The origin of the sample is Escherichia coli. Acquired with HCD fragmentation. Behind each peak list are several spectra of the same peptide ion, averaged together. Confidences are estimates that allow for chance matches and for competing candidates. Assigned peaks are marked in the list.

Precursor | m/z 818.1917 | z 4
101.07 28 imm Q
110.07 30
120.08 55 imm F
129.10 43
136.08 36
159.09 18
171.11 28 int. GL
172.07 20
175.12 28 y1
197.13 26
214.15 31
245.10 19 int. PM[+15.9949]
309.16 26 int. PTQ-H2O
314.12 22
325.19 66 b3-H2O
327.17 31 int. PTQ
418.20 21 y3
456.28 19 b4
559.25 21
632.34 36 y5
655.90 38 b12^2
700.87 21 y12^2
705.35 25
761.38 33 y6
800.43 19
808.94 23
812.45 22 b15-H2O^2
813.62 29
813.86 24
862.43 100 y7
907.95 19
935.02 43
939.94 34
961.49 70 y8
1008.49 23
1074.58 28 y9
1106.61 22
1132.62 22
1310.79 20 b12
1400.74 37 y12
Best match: KVDIKPFAIQGLPM[+15.9949]SVQ[+0.9840]PTQLVTETLNER, moderate; or KVDIKPFAIQGLPM[+15.9949]SVQPTQ[+0.9840]LVTETLNER, very low
Positional isomers that this scan does not fully resolve.
Source protein: Chromosome partition protein MukB (mukB, P22523)
Taxon: Escherichia coli